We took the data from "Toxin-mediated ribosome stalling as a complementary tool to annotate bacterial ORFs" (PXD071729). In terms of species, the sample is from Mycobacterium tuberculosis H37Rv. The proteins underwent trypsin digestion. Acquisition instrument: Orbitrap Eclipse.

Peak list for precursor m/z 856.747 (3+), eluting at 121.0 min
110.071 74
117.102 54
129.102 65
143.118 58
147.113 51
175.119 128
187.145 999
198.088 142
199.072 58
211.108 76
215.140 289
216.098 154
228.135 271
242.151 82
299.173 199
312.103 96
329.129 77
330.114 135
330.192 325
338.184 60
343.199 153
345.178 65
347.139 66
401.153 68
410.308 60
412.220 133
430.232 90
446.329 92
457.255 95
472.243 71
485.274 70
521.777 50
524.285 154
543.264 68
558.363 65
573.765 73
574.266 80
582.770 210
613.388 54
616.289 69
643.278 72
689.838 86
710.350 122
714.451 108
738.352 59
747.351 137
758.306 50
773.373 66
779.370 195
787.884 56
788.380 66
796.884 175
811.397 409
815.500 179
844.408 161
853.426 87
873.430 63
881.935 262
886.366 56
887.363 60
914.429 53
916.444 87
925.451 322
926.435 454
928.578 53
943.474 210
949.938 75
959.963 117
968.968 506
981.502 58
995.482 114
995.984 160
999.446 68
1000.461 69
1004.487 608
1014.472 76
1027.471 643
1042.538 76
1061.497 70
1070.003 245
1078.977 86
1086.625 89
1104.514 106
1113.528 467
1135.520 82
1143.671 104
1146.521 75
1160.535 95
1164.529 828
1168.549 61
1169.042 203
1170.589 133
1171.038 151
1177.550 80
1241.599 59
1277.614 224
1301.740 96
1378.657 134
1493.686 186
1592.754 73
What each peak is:
110.07 immonium H
175.12 y1
187.15 a2
198.09 int QS-18
215.14 b2
216.10 int QS
242.15 int LQ
329.13 int QSM-18
338.18 y2
343.20 b3
345.18 int SSGL
347.14 int QSM
412.22 b4-18
430.23 b4
524.29 y4
543.26 b5-18
573.77 y10-18(2+)
574.27 y10-18(2+) M+1
582.77 y10(2+)
689.84 y12(2+)
710.35 y6
738.35 y13-18(2+)
747.35 y13(2+)
787.88 y14-18(2+)
788.38 y14-18(2+) M+1
796.88 y14(2+)
811.40 y7
853.43 y15(2+)
873.43 y16-17(2+)
881.94 y16(2+)
916.44 y17-18(2+)
925.45 y17(2+)
949.94 b19-17(2+)
959.96 y18-18(2+)
968.97 y18(2+)
995.48 y19-18(2+)
995.98 y19-17(2+)
1004.49 y19(2+)
1014.47 b20-17(2+)
1027.47 y9
1061.50 y20-17(2+)
1070.00 y20(2+)
1104.51 y21-18(2+)
1113.53 y21(2+)
1146.52 y10-18
1164.53 y10
1168.55 y22-18(2+)
1169.04 y22-17(2+)
1177.55 y22(2+)
1277.61 y11
1378.66 y12
1493.69 y13
1592.75 y14
First choice: TLQSMASSGLVDTLHTDTGESVYR (prob. 99%)
PTMs: none; Chemical formula: C107H174N30O41S; Share of listed intensity explained: 67%; Bonds covered: 19 of 23; Species: Mycobacterium tuberculosis
Probable second peptide in the scan: DTDGKVDIVVAGVGTGGTITGVAQVIK, 3+, precursor 857.47. Ions: y1 147.11, y5 558.36, y7 714.45, y8 815.50, b8 844.41, b9 943.47, b10 1042.54, y12 1143.67, y14 1301.74